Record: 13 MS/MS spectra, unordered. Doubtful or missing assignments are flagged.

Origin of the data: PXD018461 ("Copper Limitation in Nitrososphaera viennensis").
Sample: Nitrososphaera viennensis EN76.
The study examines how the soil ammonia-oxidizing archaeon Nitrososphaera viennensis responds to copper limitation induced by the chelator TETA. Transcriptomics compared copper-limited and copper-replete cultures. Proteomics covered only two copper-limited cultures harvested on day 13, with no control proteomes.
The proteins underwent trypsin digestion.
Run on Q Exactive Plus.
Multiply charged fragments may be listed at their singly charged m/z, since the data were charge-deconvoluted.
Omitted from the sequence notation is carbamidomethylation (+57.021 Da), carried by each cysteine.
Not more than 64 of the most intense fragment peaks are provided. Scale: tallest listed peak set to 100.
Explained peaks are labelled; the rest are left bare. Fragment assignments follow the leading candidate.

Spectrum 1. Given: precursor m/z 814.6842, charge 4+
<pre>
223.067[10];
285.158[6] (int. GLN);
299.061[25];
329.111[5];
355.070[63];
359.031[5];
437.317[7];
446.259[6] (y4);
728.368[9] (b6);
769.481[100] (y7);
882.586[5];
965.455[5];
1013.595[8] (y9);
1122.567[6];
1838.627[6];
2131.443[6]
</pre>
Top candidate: AYEHKVPVYMPAIGDSSIGLNMLPLLLEGK
Certainty: 60%
Close rivals: none

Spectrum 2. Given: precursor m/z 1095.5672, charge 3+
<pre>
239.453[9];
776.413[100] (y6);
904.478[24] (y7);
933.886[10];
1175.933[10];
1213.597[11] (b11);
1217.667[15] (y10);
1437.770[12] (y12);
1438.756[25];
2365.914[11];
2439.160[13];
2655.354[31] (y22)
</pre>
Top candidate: MNTALVHFALDYLTEKGYTLVQPPYMIR
Certainty: 60%
Close rivals: none

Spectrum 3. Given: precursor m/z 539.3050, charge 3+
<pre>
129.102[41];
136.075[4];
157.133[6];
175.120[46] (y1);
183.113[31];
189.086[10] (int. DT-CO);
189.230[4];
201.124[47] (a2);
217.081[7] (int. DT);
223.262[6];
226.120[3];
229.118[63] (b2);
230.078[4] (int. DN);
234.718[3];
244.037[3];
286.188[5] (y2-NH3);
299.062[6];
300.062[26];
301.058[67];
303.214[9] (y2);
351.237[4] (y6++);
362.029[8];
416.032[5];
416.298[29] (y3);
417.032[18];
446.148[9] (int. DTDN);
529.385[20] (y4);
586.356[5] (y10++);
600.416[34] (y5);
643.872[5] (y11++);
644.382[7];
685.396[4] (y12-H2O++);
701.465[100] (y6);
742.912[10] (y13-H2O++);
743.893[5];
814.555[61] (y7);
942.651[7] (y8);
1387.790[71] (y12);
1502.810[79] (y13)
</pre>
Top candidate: LDTDNDKITALIKR
Certainty: 99%
Close rivals: none
Formula: C69H122N20O24 | Monoisotopic mass: 1614.8941 Da | Bond coverage: 12 of 13 | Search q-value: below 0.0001

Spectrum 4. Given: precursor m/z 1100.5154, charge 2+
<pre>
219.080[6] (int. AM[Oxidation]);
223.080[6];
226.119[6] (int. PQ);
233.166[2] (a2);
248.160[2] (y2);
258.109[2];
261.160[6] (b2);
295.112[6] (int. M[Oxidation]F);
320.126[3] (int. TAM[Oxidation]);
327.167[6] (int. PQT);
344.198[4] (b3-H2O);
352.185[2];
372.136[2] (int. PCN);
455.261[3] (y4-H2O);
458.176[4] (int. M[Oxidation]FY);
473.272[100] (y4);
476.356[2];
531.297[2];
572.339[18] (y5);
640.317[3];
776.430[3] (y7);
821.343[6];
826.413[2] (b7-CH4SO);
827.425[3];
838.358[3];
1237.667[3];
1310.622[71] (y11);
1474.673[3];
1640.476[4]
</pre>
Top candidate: LFTAM[Oxidation]FYPCNYGFVPQTK
Certainty: 90%
Close rivals: none
Formula: C104H146N22O27S2 | Monoisotopic mass: 2199.0169 Da | Bond coverage: 6 of 17 | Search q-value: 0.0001

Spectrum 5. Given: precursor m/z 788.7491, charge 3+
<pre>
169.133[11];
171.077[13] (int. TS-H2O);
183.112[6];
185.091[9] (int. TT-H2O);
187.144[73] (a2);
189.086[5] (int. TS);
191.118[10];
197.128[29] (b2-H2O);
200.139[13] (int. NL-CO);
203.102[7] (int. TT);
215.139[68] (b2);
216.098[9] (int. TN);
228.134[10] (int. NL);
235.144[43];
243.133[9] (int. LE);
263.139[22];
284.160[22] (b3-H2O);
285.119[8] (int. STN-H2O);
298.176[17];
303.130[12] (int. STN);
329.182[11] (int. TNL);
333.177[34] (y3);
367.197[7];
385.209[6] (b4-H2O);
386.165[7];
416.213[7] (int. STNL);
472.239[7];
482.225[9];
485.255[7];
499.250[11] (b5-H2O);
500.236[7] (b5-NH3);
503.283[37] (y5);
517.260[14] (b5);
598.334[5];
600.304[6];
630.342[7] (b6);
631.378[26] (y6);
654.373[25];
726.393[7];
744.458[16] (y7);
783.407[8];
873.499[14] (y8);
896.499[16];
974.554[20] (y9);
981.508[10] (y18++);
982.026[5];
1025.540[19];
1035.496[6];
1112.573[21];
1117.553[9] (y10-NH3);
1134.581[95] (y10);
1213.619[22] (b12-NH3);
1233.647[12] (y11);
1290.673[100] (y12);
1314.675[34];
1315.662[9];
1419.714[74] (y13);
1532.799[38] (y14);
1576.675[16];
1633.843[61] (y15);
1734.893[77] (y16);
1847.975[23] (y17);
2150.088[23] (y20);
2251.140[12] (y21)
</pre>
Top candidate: LTSTNLTTLEGVCTEIKGIGEK
Certainty: 99%
Close rivals: none
Formula: C100H174N26O37S | Monoisotopic mass: 2363.2254 Da | Bond coverage: 17 of 21 | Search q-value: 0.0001

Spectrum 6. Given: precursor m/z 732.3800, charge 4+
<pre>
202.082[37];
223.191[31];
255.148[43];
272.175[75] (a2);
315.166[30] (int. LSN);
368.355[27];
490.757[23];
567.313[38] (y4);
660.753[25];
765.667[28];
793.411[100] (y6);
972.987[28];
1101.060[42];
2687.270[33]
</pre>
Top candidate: WLSNIIADFNRLVDLYAEPEYKEK
Certainty: 60%
Close rivals: none

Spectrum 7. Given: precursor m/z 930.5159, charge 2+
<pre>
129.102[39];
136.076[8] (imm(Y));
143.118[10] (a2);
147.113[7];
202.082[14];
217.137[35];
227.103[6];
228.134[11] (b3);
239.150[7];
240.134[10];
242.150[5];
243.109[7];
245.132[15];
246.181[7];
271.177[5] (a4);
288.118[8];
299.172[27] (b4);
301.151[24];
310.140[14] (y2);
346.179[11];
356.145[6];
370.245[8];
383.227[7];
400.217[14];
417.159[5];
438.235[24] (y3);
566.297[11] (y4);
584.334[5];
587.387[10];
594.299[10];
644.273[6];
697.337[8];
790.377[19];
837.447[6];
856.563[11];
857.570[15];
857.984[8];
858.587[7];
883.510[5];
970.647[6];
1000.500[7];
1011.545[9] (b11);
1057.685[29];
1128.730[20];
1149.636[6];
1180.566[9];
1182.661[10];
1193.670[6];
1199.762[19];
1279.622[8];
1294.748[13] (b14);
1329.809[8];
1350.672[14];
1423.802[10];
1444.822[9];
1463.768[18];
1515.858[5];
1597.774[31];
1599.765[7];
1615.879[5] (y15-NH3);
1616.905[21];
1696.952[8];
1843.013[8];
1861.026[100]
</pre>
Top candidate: AVGAVGEKGLEGLLQKYQ
Certainty: 90%
Close rivals: none
Formula: C83H138N22O26 | Monoisotopic mass: 1859.0153 Da | Bond coverage: 6 of 17 | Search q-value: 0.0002

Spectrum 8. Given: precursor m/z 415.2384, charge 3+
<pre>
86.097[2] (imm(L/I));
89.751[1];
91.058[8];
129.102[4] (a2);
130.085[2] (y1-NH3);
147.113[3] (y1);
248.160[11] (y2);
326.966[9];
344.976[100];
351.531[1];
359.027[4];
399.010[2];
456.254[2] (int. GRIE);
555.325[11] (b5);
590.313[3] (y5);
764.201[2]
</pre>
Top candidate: VGRIEVNVETK
Certainty: 90%
Close rivals: none
Formula: C53H94N16O18 | Monoisotopic mass: 1242.6932 Da | Bond coverage: 4 of 10 | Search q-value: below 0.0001

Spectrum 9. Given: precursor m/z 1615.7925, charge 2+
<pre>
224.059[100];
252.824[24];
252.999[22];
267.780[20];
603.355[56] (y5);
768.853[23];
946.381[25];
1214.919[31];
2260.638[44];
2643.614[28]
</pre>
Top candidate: TSPPGYGIDINSGEPVDMWNIGVIDPLM[Oxidation]VK
Certainty: 60%
Close rivals: none

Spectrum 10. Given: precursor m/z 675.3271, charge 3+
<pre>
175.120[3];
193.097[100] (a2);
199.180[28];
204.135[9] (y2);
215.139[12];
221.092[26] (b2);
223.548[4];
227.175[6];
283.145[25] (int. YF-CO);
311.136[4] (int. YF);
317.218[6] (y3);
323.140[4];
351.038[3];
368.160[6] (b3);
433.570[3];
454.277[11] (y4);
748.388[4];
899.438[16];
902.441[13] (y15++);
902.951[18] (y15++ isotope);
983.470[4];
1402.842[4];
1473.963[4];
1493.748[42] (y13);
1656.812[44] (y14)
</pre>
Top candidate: GYFYGSFADRYKDHLGK
Certainty: 90%
Close rivals: none
Formula: C95H130N24O26 | Monoisotopic mass: 2022.9588 Da | Bond coverage: 6 of 16 | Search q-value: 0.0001

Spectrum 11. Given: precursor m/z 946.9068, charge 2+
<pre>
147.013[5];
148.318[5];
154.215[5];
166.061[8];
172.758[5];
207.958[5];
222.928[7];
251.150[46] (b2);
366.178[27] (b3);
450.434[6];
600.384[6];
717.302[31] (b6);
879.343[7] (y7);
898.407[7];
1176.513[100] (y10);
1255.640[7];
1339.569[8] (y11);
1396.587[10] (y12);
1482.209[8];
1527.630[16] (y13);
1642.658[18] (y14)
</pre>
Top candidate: LHDMGYPSIGCEPCTR
Certainty: 90%
Close rivals: none
Formula: C78H121N23O26S3 | Monoisotopic mass: 1891.8015 Da | Bond coverage: 6 of 15 | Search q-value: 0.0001

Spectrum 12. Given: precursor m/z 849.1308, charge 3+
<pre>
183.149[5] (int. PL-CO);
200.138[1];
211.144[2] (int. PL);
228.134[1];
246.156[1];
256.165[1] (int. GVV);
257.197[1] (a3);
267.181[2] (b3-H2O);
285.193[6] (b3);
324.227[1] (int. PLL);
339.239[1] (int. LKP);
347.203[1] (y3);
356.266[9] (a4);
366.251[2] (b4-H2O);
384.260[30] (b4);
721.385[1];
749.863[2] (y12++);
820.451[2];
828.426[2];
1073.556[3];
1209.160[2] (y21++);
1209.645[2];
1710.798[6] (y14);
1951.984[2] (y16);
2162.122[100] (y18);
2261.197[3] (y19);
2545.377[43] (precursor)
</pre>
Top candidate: KGVVPLLKPDEARNEYFIEATR
Certainty: 90%
Close rivals: none
Formula: C115H185N31O34 | Monoisotopic mass: 2544.3700 Da | Bond coverage: 7 of 21 | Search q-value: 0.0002

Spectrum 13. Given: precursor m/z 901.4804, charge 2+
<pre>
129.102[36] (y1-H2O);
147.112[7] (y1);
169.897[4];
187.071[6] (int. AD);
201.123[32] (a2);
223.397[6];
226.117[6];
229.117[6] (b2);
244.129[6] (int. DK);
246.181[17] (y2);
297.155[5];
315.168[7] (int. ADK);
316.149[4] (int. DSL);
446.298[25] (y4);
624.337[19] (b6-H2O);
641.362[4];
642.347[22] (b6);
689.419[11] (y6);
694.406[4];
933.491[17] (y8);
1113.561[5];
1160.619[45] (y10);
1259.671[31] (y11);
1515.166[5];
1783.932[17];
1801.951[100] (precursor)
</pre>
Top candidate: EVADKVNIEDKDSLVK
Certainty: 99%
Close rivals: none
Formula: C77H132N20O29 | Monoisotopic mass: 1800.9469 Da | Bond coverage: 8 of 15 | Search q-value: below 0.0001